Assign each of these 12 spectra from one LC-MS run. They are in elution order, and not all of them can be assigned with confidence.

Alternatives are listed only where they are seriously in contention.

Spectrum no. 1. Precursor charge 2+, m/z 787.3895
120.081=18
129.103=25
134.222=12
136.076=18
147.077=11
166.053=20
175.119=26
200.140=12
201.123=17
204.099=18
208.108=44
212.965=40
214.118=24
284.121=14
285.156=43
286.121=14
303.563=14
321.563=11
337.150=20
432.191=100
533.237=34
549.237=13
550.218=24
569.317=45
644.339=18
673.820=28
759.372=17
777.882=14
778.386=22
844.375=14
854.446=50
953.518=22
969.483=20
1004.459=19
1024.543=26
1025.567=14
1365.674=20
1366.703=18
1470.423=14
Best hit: VNAVNPTVVM[Oxidation]TPMGQ (85%)
Modifications: oxidation on M10; Calculated monoisotopic mass: 1572.7640 Da; Cleavages seen: 6 of 14
Annotated peaks: y1 at 147.08; y2 at 204.10; y4 at 432.19; y5 at 533.24; b2 at 214.12; b3 at 285.16; parent-18^2 at 778.39; int(PMG) at 286.12

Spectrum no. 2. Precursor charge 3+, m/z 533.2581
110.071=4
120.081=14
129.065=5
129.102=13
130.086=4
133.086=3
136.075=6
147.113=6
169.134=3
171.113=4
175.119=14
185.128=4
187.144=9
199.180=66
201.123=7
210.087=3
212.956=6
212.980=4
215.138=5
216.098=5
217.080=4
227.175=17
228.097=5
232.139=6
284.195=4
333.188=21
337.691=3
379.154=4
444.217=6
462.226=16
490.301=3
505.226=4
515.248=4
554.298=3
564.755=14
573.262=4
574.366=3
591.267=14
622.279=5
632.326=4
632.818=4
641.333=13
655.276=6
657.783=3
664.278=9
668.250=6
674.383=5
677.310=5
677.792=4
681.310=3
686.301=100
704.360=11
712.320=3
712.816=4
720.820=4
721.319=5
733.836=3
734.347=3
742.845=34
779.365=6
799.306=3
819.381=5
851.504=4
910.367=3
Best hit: ILGADTSVDLEETGR plus a sodium ion in place of a proton (+21.982 Da), site not determined (90%)
Annotated peaks: y1 at 175.12; y2 at 232.14; y3 at 333.19; y4 at 462.23; y5 at 591.27; y6 at 704.36; y10^2 at 564.76; y11^2 at 622.28; y12^2 at 657.78; y13^2 at 686.30; y14^2 at 742.85; b2 at 227.18; b3 at 284.20; y4-18 at 444.22; y5-18 at 573.26; y9-18^2 at 505.23; y13-18^2 at 677.31; y13-17^2 at 677.79; y14-18^2 at 733.84; a2 at 199.18; int(GA) at 129.07; int(LG) at 171.11; int(DT) at 217.08

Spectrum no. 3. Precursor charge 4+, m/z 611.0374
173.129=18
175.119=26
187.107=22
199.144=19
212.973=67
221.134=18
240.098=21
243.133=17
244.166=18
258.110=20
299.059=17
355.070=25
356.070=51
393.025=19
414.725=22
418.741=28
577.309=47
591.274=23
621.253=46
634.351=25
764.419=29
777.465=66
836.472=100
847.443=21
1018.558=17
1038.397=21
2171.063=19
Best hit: SVDDYQEC[Propionamide]YLAM[Oxidation]VPSHAVVAR selected as M+1 (60%)
Annotated peaks: y1 at 175.12; y8 at 836.47; y8^2 at 418.74; y11^2 at 577.31; b2 at 187.11

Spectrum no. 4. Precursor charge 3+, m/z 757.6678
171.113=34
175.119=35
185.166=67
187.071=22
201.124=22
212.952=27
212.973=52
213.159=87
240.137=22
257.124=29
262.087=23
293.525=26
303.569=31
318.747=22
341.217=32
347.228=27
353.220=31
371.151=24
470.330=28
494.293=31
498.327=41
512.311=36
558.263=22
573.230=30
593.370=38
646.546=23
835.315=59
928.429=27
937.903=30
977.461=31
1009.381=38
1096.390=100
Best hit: GILGYTEDQVVSC[Propionamide]DFNSDTH (90%)
Modifications: propionamide on C13; Calculated monoisotopic mass: 2269.9797 Da; Cleavages seen: 8 of 19
Annotated peaks: y2 at 257.12; y5 at 573.23; y7 at 835.32; y8 at 1009.38; y9 at 1096.39; b2 at 171.11; b4 at 341.22; b9 at 977.46

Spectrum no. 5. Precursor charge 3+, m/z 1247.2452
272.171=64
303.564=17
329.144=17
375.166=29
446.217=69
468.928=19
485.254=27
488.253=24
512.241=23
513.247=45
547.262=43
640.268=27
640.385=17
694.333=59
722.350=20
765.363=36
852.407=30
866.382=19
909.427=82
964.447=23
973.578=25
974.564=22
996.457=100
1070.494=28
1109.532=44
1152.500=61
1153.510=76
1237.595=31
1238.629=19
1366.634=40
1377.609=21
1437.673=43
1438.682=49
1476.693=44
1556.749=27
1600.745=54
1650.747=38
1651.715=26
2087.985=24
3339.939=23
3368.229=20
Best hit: C[Propionamide]PGALPEGQNNPQVC[Propionamide]PYNLYAEQLSGSAFTC[Propionamide]PR selected as M+2 (98%)
Modifications: propionamide on C1, propionamide on C15 and propionamide on C31; Calculated monoisotopic mass: 3736.7072 Da; Cleavages seen: 18 of 32
Annotated peaks: y2 at 272.17; y3 at 446.22; y4 at 547.26; y5 at 694.33; y6 at 765.36; y7 at 852.41; y8 at 909.43; y9 at 996.46; y10 at 1109.53; y11 at 1237.60; y12 at 1366.63; y13 at 1437.67; y14 at 1600.75; y18 at 2087.99; b5 at 513.25; b11 at 1152.50; b13 at 1377.61; b14 at 1476.69; b15 at 1650.75; a5 at 485.25; int(AEQ) at 329.14; int(PYN) at 375.17; int(PYNL) at 488.25; int(PEGQNN) at 640.27; int(PYNLYA) at 722.35; b11 isotope at 1153.51; y13 isotope at 1438.68

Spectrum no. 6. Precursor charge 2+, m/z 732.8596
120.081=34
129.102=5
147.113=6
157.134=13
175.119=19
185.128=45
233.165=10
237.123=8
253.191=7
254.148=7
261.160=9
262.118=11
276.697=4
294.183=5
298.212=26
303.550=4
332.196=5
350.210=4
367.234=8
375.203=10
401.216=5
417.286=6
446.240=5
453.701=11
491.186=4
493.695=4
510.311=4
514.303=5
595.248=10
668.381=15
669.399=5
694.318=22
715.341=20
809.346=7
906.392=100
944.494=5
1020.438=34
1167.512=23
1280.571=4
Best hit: LALFNPDVSW[Dioxidation]DR (85%)
Modifications: dioxidation on W10; Calculated monoisotopic mass: 1463.7045 Da; Cleavages seen: 8 of 11
Annotated peaks: y1 at 175.12; y4 at 595.25; y5 at 694.32; y6 at 809.35; y7 at 906.39; y7^2 at 453.70; y8 at 1020.44; y9 at 1167.51; b2 at 185.13; b3 at 298.21; y3-17 at 491.19; a2 at 157.13; int(LF-28) at 233.17; int(LF) at 261.16; int(FN) at 262.12; int(ALF) at 332.20; int(LFN) at 375.20; int(ALFN) at 446.24; imm(F) at 120.08

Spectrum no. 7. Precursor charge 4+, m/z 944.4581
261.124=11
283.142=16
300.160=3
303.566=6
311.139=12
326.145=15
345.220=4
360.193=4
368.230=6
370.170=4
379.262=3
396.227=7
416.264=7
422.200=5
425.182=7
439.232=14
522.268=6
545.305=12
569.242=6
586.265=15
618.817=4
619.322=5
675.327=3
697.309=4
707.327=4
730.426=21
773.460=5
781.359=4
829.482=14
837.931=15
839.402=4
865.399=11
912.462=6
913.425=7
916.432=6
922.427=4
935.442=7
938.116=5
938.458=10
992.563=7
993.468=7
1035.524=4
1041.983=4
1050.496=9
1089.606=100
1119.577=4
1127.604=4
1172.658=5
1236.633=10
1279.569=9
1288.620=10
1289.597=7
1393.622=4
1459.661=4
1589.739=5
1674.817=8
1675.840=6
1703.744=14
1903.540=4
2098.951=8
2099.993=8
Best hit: YFNPIGAHASGC[Propionamide]IGEDPQGIPNNLM[Oxidation]PYVSQVAIGR selected as M+2 (80%)
Annotated peaks: y3 at 345.22; y4 at 416.26; y7 at 730.43; y8 at 829.48; y9 at 992.56; y10 at 1089.61; y10^2 at 545.31; y11 at 1236.63; y11^2 at 618.82; y15^2 at 837.93; y19^2 at 1035.52; y32^2 at 1674.82; b2 at 311.14; b3 at 425.18; b12 at 1289.60; b14 at 1459.66; b16 at 1703.74; b20 at 2098.95; b6-17 at 675.33; a2 at 283.14; int(LM[Oxidation]) at 261.12; int(PNN) at 326.15; int(PYV) at 360.19; int(PNNLM[Oxidation]) at 586.27; y11^2 isotope at 619.32

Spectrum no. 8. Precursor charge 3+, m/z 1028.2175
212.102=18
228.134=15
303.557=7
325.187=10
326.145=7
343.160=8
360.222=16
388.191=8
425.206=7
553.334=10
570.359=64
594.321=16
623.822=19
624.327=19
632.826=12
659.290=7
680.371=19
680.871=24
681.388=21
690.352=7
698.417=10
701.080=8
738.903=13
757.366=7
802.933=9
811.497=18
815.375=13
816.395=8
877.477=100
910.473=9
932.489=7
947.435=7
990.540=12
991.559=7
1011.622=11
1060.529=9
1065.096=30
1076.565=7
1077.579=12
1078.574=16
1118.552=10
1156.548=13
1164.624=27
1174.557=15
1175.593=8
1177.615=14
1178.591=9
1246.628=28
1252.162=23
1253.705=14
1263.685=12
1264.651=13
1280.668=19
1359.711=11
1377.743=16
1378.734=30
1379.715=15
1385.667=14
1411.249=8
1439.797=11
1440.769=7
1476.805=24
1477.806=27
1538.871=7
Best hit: TSLLASHPAAEVSIVQVDVSSLPSVFQATK selected as M+1 (85%)
Modifications: none; Calculated monoisotopic mass: 3080.6394 Da; Cleavages seen: 12 of 29
Annotated peaks: y5 at 594.32; y8 at 877.48; y10 at 1077.58; y11 at 1164.62; y12 at 1263.69; y13 at 1378.73; y14 at 1477.81; b11 at 1078.57; b12 at 1177.62; b13 at 1264.65; b13^2 at 632.83; b14 at 1377.74; b15 at 1476.81; b15^2 at 738.90; b16^2 at 802.93; y13-18^2 at 680.87; b11-18 at 1060.53; b13-18 at 1246.63; b13-18^2 at 623.82; b14-18 at 1359.71; b14-18^2 at 680.37; int(VQ) at 228.13; int(QVD) at 343.16; b13-18^2 isotope at 624.33

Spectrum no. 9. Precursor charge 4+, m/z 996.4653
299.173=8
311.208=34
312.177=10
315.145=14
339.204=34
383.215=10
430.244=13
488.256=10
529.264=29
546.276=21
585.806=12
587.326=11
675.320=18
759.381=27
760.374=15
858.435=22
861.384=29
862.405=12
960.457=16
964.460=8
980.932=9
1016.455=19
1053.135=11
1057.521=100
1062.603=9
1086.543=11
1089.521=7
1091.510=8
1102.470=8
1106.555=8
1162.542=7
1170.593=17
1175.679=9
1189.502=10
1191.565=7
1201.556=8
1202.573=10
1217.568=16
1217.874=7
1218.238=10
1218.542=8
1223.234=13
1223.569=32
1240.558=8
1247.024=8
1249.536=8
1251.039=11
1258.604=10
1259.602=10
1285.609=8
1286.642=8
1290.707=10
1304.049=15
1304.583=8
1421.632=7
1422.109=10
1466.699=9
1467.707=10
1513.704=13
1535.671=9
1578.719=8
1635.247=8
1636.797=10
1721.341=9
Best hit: GAWPSTLLSVQHVIDC[Propionamide]GDAGSC[Propionamide]EGGNDLPVWEYAHR selected as M+1 (98%)
Modifications: propionamide on C16 and propionamide on C22; Calculated monoisotopic mass: 3980.8210 Da; Cleavages seen: 19 of 35
Annotated peaks: y2 at 312.18; y3 at 383.22; y4 at 546.28; y5 at 675.32; y6 at 861.38; y7 at 960.46; y8 at 1057.52; y8^2 at 529.26; y9 at 1170.59; y9^2 at 585.81; y10 at 1285.61; y13 at 1513.70; y17^2 at 980.93; y18^2 at 1016.46; y20^2 at 1102.47; y21^2 at 1189.50; y22^2 at 1247.02; y25^2 at 1421.63; y28^2 at 1578.72; y29^2 at 1635.25; y33^3 at 1223.23; b3 at 315.15; y33^3 isotope at 1223.57

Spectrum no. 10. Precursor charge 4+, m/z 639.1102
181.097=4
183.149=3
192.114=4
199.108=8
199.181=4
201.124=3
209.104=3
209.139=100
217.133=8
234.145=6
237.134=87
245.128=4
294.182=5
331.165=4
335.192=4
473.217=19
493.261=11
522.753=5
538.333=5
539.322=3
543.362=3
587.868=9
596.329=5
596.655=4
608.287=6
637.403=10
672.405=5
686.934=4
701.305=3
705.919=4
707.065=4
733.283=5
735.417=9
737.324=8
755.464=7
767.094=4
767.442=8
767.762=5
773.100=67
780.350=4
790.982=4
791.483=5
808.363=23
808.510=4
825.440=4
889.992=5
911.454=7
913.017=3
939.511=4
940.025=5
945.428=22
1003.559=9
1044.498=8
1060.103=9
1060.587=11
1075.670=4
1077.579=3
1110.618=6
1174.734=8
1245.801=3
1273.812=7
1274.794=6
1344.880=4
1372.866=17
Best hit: HVPTLQVLRPGLVVVHAEDGTTSK (98%)
Modifications: none; Calculated monoisotopic mass: 2552.4075 Da; Cleavages seen: 14 of 23
Annotated peaks: y2 at 234.15; y3 at 335.19; y5 at 493.26; y6 at 608.29; y7 at 737.32; y8 at 808.36; y9 at 945.43; y9^2 at 473.22; y10 at 1044.50; y10^2 at 522.75; y17^2 at 889.99; y18^2 at 939.51; y19^2 at 1003.56; y20^2 at 1060.10; y20^3 at 707.07; y21^2 at 1110.62; y22^3 at 773.10; b2 at 237.13; b14^2 at 755.46; a2 at 209.14; int(PT-18) at 181.10; int(PT) at 199.11; int(HA) at 209.10; int(PTLQV) at 539.32

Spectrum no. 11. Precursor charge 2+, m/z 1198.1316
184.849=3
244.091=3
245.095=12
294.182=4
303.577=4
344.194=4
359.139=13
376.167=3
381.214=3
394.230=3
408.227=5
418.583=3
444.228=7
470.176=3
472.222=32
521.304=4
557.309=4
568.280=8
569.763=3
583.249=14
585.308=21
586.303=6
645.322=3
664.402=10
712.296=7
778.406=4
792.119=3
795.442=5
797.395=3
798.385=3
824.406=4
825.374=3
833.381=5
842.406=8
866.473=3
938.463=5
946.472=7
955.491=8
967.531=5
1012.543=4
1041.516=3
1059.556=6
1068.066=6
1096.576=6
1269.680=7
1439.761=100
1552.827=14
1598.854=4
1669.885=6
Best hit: LEQPM[Oxidation]NLIPFVETAMGLLSFK selected as M+1 (95%)
Modifications: oxidation on M5; Calculated monoisotopic mass: 2393.2375 Da; Cleavages seen: 10 of 20
Annotated peaks: y2 at 294.18; y3 at 381.21; y6 at 664.40; y7 at 795.44; y8 at 866.47; y9 at 967.53; y10 at 1096.58; y13 at 1439.76; y14 at 1552.83; y18^2 at 1012.54; b7 at 842.41; b8 at 955.49; b6-17 at 712.30; b7-64 at 778.41; b7-18 at 824.41; b7-17 at 825.37; b8-17 at 938.46; int(PM[Oxidation]) at 245.10; int(PFV) at 344.19; int(PM[Oxidation]N) at 359.14; int(PM[Oxidation]NL) at 472.22; int(PM[Oxidation]NLI) at 585.31; int(PFVETA) at 645.32

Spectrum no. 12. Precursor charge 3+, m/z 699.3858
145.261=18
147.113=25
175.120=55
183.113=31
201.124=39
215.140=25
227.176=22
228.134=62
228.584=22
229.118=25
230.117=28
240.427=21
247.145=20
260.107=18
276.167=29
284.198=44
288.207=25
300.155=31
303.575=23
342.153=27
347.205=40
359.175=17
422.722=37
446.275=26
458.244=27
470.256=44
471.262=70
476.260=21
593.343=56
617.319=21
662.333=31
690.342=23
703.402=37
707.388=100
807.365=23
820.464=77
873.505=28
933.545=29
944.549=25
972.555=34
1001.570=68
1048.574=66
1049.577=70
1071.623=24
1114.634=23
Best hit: QMVFGVVTAIDLLNFVATR selected as M+2 (99%)
Modifications: none; Calculated monoisotopic mass: 2093.1343 Da; Cleavages seen: 12 of 18
Annotated peaks: y1 at 175.12; y2 at 276.17; y3 at 347.21; y4 at 446.28; y5 at 593.34; y6 at 707.39; y7 at 820.46; y8 at 933.55; y9 at 1048.57; b2 at 260.11; b3 at 359.18; b6 at 662.33; b3-17 at 342.15; int(AID) at 300.16; y9 isotope at 1049.58

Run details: The material is from Bos taurus. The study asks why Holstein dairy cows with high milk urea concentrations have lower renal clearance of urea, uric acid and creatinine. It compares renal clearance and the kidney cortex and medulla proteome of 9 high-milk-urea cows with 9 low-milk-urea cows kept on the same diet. Recorded for this sample: strain: German Holstein; material: kidney cortex and medulla; medium: total mixed ration, 15% crude protein. Protein digestion was performed with trypsin. Instrument = Q Exactive HF.